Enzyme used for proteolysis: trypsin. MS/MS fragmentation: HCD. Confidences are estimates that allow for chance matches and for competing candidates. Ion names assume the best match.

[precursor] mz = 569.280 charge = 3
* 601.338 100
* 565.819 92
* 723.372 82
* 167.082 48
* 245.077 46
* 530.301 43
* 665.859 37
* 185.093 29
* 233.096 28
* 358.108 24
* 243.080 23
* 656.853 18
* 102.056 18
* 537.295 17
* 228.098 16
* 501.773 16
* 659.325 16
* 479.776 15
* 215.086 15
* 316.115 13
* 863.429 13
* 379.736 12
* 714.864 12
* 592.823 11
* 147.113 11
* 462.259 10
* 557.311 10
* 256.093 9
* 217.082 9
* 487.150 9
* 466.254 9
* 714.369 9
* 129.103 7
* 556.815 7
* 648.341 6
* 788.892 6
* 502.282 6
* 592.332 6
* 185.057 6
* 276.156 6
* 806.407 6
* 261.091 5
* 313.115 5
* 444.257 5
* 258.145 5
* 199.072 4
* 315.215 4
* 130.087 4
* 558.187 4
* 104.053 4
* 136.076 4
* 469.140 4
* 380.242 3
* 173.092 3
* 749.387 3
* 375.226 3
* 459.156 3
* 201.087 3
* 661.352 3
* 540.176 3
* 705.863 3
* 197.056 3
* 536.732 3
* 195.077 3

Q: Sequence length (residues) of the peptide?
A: It contains 15 residues.

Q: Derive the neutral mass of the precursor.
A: 1704.818 Da; that is (m/z − 1.00728) times 3.

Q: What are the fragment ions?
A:
147.113: y1+ +K
315.215: y5++
379.736: y6++ +E
444.257: y7++ +E
479.776: y8++ +A
530.301: y9++ +T
565.819: y10++ +A
601.338: y11++ +A
665.859: y12++ +E
723.372: y13++ +D
788.892: y14++ +M
261.091: b2+ +EM
129.103: y1-H2O+
130.087: y1-NH3+
556.815: y10-H2O++
557.311: y10-NH3++
592.332: y11-H2O++
592.823: y11-NH3++
656.853: y12-H2O++
714.369: y13-H2O++
714.864: y13-NH3++
243.080: b2-H2O+
358.108: b3-H2O+
487.150: b4-H2O+
558.187: b5-H2O+
102.056: a1+
233.096: a2+
173.092: internal-AT
201.087: internal-EA
217.082: internal-DE-CO
245.077: internal-DE
316.115: internal-DEA
104.053: imm(M)

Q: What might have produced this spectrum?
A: EMDEAATAEERGRLK (confidence 99%)

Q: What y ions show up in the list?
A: y1, y5, y6, y7, y8, y9, y10, y11, y12, y13 and y14.

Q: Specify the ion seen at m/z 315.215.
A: Ion y5++ is the peak at m/z 315.215: the last 5 residues (RGRLK), charge 2+.